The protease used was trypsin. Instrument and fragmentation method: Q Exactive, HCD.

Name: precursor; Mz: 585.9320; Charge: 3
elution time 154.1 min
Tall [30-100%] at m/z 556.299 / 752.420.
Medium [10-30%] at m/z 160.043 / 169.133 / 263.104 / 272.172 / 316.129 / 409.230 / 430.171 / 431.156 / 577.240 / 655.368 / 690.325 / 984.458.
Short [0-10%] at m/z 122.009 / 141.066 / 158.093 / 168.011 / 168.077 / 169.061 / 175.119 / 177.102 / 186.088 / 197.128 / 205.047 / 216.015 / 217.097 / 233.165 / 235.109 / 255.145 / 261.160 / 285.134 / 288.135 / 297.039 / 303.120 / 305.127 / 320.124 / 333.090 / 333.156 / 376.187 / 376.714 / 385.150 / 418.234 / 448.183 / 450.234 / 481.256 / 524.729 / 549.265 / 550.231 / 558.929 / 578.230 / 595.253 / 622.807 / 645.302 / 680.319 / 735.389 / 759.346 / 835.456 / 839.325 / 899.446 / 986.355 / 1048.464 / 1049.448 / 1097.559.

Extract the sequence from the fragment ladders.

With a charge of 3+, the precursor at m/z 585.9320 amounts to 1754.774 Da as a neutral molecule.

From a start of water plus a proton (19.018), the y ions read from the C-terminal end:
y1 175.119: +156.101 = R
y2 272.172: +97.053 = P
y3 409.230: +137.058 = H
y4 556.299: +147.069 = F
y5 655.368: +99.069 = V
y6 752.420: +97.052 = P
Delta mass, final y ion to intact peptide (MH+): 1003.36 = a gap of unknown composition

In the b series, reading runs from the N-terminus and begins at a proton (1.007):
b2 186.088: +185.081 = a gap, perhaps A + N, or G + Q
b3 333.156: +147.068 = F
b4 448.183: +115.027 = D
b5 595.253: +147.070 = F

From b 595.253, y 752.420 and the neutral mass: 409.12 = a gap of unknown composition

The steps fix [185.081]FDF[409.12]PVFHPR, where a mass stands for residues that they leave open.

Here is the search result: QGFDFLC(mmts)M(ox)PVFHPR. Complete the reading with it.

185.081: QG, 185.080 by calculation
409.12: LC(mmts)M(ox), 409.116 by calculation
Total: 1754.773 Da calculated, 1754.774 Da from the precursor.

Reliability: 99%
Peak labels: a2 158.093, b2-H2O 168.077, b2-NH3 169.061, int(PV-CO) 169.133, y1 175.119, b2 186.088, int(PV) 197.128, int(FL-CO) 233.165, int(FD-CO) 235.109, y2-NH3 255.145, int(FL) 261.160, int(FD) 263.104, y2 272.172, int(FH) 285.134, int(C(mmts)M(ox)) 297.039, b3-NH3 316.129, int(GFD) 320.124, b3 333.156, int(DFL) 376.187, y6(2+) 376.714, y3 409.230, y7-CH4SO(2+) 418.234, b4-H2O 430.171, b4-NH3 431.156, b4 448.183, y7(2+) 450.234, int(PVFH) 481.256, y8(2+) 524.729, y4 556.299, b5-H2O 577.240, b5-NH3 578.230, b5 595.253, y5 655.368, b6-H2O 690.325, y6-NH3 735.389, y6 752.420, y7-CH4SO 835.456, b7-H2O 839.325, y8-CH4SO 984.458, b8-H2O 986.355